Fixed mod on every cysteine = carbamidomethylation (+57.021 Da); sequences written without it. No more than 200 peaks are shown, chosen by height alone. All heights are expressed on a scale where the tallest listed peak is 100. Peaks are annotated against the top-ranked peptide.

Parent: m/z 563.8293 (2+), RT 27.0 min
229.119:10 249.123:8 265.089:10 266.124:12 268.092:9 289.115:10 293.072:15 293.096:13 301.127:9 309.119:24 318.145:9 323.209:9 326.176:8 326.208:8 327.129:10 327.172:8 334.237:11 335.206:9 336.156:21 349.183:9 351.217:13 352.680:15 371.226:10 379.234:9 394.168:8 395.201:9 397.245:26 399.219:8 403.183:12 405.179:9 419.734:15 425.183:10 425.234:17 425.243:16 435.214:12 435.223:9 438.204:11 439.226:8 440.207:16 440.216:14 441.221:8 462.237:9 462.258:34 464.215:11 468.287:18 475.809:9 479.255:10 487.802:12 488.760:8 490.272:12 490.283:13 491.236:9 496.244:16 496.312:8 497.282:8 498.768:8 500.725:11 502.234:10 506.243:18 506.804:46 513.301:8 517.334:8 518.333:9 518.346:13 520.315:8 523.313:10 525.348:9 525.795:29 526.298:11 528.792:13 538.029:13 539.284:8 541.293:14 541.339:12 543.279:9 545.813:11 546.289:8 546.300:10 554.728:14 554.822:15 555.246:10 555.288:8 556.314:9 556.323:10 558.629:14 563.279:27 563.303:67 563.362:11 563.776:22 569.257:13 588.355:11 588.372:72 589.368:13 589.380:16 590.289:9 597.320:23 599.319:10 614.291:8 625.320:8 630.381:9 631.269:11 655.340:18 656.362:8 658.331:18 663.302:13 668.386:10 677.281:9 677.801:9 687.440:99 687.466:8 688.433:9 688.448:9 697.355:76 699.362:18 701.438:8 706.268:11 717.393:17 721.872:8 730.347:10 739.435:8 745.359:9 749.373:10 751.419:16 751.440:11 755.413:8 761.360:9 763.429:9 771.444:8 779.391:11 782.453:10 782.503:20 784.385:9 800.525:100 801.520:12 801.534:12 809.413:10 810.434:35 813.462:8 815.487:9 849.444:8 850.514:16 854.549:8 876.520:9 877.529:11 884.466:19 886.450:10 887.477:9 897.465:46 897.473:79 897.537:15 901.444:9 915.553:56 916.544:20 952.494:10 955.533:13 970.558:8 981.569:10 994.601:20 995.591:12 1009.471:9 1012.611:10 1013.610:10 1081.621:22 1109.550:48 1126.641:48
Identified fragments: [(517.334, "y4"), (588.372, "y5 +A"), (687.440, "y6 +V"), (800.525, "y7 +L"), (915.553, "y8 +D"), (1012.611, "y9 +P"), (506.804, "y9++"), (327.129, "b3 +NPD"), (440.216, "b4 +L"), (539.284, "b5 +V"), (782.503, "y7-H2O"), (897.537, "y8-H2O"), (994.601, "y9-H2O"), (995.591, "y9-NH3"), (309.119, "b3-H2O"), (849.444, "b8-H2O"), (425.234, "b8-H2O++"), (554.822, "p-H2O++"), (1126.641, "p"), (425.243, "PDLV internal"), (625.320, "PDLVAE internal"), (441.221, "b4 iso1"), (589.380, "y5 iso1"), (688.448, "y6 iso1"), (801.534, "y7 iso1"), (1013.610, "y9 iso1")]
Interpretation: NPDLVAEKLK (99%)
Elemental formula: C50H87N13O16 | Precursor error: +4.1 ppm | Backbone bonds with an ion: 6 of 9 | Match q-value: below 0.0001 | From protein: SusC/RagA family TonB-linked outer membrane protein (D1632_16910, A0A3M7L7P7) | Taxon: Chryseobacterium nematophagum | Neutral mass: 1125.644 Da | Order not fixed by the main ion series: E7-K10

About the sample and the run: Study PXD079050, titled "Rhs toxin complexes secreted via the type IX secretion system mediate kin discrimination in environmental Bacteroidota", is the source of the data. Organism of origin: Chryseobacterium nematophagum. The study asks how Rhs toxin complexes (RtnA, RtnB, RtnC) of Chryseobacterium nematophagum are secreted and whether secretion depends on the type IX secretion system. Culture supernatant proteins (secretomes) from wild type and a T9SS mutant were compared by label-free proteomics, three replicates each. Sample conditions: material: culture supernatant (secreted proteins); genotype: wild type; time: overnight culture; extract: TCA precipitation. Protein cleavage by trypsin. Instrument = timsTOF HT.